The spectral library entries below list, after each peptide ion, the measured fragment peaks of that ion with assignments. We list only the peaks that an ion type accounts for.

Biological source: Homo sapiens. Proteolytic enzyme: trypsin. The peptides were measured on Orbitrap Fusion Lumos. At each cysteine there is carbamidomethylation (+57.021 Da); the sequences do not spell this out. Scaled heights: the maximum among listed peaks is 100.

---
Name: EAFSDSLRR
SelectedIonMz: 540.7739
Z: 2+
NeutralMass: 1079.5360
masses: [906.429, 880.459, 863.434, 862.445, 733.390, 716.368, 715.383, 646.359, 629.336, 550.214, 531.770, 531.336, 514.310, 476.254, 440.735, 432.222, 427.277, 367.199, 348.155, 330.145, 323.684, 266.171, 235.107, 207.112, 201.087, 183.076, 175.119, 173.092, 120.080, 112.087]
heights: [20, 6, 23, 4, 12, 39, 7, 8, 20, 4, 100, 16, 14, 41, 21, 4, 4, 7, 5, 7, 4, 60, 6, 8, 24, 13, 45, 25, 65, 7]
ann: ["b8", "y7", "y7-NH3", "y7-H2O", "y6", "y6-NH3", "y6-H2O", "y5", "y5-NH3", "b5", "prec-H2O++", "y4", "y4-NH3", "y8++", "y7++", "y7-NH3++", "y3-NH3", "y6++", "b3", "b3-H2O", "y5++", "y4++", "int(FS)", "int(FS-CO)", "b2", "b2-H2O", "y1", "a2", "F immonium", "R-NH3 immonium"]
Posterior probability: 98%

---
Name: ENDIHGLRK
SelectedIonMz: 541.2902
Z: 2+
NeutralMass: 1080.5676
masses: [935.465, 838.488, 779.370, 723.461, 610.378, 609.263, 591.254, 532.285, 476.769, 473.319, 468.240, 459.233, 419.750, 416.297, 362.235, 359.119, 341.109, 305.692, 303.215, 251.150, 244.092, 226.082, 147.113, 130.085, 129.102, 110.071]
heights: [6, 17, 4, 15, 96, 12, 9, 100, 14, 77, 31, 6, 9, 5, 22, 40, 35, 21, 6, 5, 8, 16, 4, 3, 24, 25]
ann: ["b8", "y7", "b7", "y6", "y5", "b5", "b5-H2O", "prec-H2O++", "y8++", "y4", "b8++", "b8-H2O++", "y7++", "y3", "y6++", "b3", "b3-H2O", "y5++", "y2", "int(IH)", "b2", "b2-H2O", "y1", "y1-NH3", "y1-H2O", "H immonium"]
Posterior probability: 99%